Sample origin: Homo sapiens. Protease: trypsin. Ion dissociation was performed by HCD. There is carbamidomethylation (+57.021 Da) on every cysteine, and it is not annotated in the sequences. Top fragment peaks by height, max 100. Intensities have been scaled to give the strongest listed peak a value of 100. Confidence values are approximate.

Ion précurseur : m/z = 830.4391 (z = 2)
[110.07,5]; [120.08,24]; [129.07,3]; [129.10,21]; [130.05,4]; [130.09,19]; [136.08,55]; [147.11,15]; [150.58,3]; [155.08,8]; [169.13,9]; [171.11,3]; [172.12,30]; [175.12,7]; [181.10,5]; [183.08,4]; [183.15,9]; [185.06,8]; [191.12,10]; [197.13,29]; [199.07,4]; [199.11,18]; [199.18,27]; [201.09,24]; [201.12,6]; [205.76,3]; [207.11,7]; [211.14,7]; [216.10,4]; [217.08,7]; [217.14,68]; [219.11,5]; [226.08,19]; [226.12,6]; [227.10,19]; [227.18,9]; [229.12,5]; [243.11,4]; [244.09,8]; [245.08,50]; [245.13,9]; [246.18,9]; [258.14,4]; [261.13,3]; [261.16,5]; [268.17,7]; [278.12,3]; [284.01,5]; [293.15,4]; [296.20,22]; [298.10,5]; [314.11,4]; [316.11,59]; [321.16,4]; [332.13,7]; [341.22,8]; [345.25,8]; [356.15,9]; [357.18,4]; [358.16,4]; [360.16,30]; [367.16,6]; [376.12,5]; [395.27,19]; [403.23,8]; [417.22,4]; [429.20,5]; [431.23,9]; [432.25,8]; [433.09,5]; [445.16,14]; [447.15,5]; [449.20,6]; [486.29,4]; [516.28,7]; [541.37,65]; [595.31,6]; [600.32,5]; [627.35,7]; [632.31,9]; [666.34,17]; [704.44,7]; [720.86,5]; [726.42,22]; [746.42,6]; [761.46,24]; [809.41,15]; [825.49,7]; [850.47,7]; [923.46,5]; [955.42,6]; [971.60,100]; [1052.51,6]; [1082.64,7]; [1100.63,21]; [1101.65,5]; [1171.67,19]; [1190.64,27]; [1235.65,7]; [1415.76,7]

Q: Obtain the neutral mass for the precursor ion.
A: Using (m/z − 1.00728) × 2, the mass is 1658.864 Da.

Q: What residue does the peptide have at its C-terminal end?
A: K (lysine).

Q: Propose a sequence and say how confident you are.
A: MIDEAEPLGYPVVVK (prob. 0.99)

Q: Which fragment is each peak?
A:
- 129.10: y1-H2O
- 130.09: y1-NH3
- 136.08: imm. Y
- 147.11: y1
- 217.14: a2
- 245.13: b2
- 246.18: y2
- 268.17: int PLG
- 296.20: int PVV
- 298.10: int DEA-H2O
- 316.11: int DEA
- 345.25: y3
- 358.16: int IDE
- 360.16: b3
- 395.27: int PVVV
- 417.22: int GYPV
- 429.20: int IDEA
- 431.23: int PLGY
- 445.16: int DEAE
- 486.29: y9(2+)
- 541.37: y5
- 627.35: int PLGYPV
- 704.44: y6
- 761.46: y7
- 971.60: y9
- 1082.64: y10-H2O
- 1100.63: y10
- 1171.67: y11
- 1415.76: y13

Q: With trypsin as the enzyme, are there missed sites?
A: Zero.

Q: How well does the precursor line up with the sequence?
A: m/z (calc) = 830.4367; error = +2.8 ppm.